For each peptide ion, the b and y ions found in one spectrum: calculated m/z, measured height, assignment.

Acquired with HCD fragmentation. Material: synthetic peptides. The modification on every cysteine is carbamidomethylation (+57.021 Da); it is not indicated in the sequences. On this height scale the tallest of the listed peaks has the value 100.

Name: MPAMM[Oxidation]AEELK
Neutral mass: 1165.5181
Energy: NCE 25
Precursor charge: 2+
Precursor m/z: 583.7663
#m/z (Th),Rel. Int.,assignment
147.11,10,y(1)
229.10,6,b(2)
260.20,12,y(2)
300.14,9,b(3)
389.24,2,y(3)
431.18,3,b(4)
434.20,2,y(7)(2+)
469.72,4,y(8)(2+)
518.25,100,y(9)(2+)
578.21,2,b(5)
589.32,5,y(5)
649.25,1,b(6)
736.35,8,y(6)
778.29,3,b(7)
867.40,11,y(7)
907.34,9,b(8)
938.43,21,y(8)
1020.42,2,b(9)
1035.48,24,y(9)

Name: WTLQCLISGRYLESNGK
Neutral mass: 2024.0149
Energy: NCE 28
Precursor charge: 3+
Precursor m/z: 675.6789
#m/z (Th),Rel. Int.,assignment
147.11,4,y(1)
204.13,4,y(2)
288.13,19,b(2)
318.18,1,y(3)
405.21,6,y(4)
483.75,1,y(8)(2+)
512.26,14,y(9)(2+)
529.28,4,b(4)
534.25,4,y(5)
555.78,35,y(10)(2+)
612.32,22,y(11)(2+)
668.86,23,y(12)(2+)
748.88,56,y(13)(2+)
812.91,56,y(14)(2+)
869.45,100,y(15)(2+)
911.45,8,b(15)(2+)
919.98,53,y(16)(2+)
939.96,6,b(16)(2+)
1110.55,3,y(10)

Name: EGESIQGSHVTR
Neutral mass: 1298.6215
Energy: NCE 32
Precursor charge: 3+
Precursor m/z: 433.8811
#m/z (Th),Rel. Int.,assignment
175.12,19,y(1)
187.07,15,b(2)
256.65,39,y(4)(2+)
276.17,41,y(2)
300.17,14,y(5)(2+)
328.68,56,y(6)(2+)
375.24,49,y(3)
392.71,35,y(7)(2+)
449.25,18,y(8)(2+)
492.76,17,y(9)(2+)
512.29,23,y(4)
557.29,2,y(10)(2+)
585.80,2,y(11)(2+)
599.33,23,y(5)
656.35,100,y(6)
784.41,66,y(7)
897.49,2,y(8)
984.52,2,y(9)

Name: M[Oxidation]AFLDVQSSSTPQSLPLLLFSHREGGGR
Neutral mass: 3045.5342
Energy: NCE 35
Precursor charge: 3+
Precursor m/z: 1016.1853
#m/z (Th),Rel. Int.,assignment
175.12,36,y(1)
219.08,83,b(2)
346.18,30,y(4)
366.15,100,b(3)
475.23,21,y(5)
479.23,8,b(4)
501.75,8,y(9)(2+)
558.29,8,y(10)(2+)
594.26,15,b(5)
719.90,33,y(13)(2+)
768.39,6,y(7)
932.51,52,y(17)(2+)
983.04,7,y(18)(2+)
1026.55,18,y(19)(2+)
1070.07,22,y(20)(2+)
1113.58,40,y(21)(2+)
1115.57,9,y(10)
1177.61,26,y(22)(2+)
1227.15,21,y(23)(2+)
1228.65,15,y(11)
1284.66,15,y(24)(2+)
1341.20,7,y(25)(2+)